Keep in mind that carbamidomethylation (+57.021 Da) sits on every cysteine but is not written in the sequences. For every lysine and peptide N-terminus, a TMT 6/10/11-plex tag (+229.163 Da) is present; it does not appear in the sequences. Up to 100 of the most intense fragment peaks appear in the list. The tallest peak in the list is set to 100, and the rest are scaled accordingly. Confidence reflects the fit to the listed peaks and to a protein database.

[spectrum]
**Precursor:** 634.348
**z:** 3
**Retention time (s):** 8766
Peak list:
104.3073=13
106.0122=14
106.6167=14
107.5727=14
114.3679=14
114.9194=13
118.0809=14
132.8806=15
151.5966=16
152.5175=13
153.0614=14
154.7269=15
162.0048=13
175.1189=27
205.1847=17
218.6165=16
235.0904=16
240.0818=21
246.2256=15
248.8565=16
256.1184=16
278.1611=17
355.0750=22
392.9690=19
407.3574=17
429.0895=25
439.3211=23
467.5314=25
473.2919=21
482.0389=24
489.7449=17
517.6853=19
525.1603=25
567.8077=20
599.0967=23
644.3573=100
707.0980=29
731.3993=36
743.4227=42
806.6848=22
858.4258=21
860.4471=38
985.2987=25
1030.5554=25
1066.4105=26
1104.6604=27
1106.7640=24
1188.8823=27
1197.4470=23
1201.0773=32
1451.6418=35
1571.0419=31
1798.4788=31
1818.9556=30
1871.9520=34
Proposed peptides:
* GVSNGVQAVEEITNVR, high
Modifications: only the fixed ones
Elemental formula: C77[13C]4H138N23[15N]O28
Theoretical neutral mass: 1900.0217 Da
Explained intensity: 23%
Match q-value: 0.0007
Organism: Mytilus galloprovincialis
Order not fixed by the main ion series: G1-S3, N4-G5, A8-V9, E11-V15
Peaks accounted for: 175.1189: y1; 473.2919: b3; 644.3573: b5; 731.3993: y6; 743.4227: b6; 860.4471: y7; 1030.5554: y9

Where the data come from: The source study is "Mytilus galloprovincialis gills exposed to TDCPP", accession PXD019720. Source species: Mytilus galloprovincialis. Gill proteins extracted in urea/thiourea/CHAPS, pooled (4 gills), acetone-precipitated, reduced, alkylated, trypsin-digested, TMT6plex-labelled, high-pH reversed-phase fractionated (8 fractions); nanoLC-MS/MS on an LTQ Orbitrap Elite. Sample conditions: run type: fraction series; material: gills; mixed conditions: control, solvent control (acetone) and TDCPP 10 µg/L at 7 and 28 days; extract: high pH reversed-phase peptide fraction; fraction: fraction 3. Peptides were produced with trypsin as the protease. The peptides were measured on LTQ Orbitrap Elite.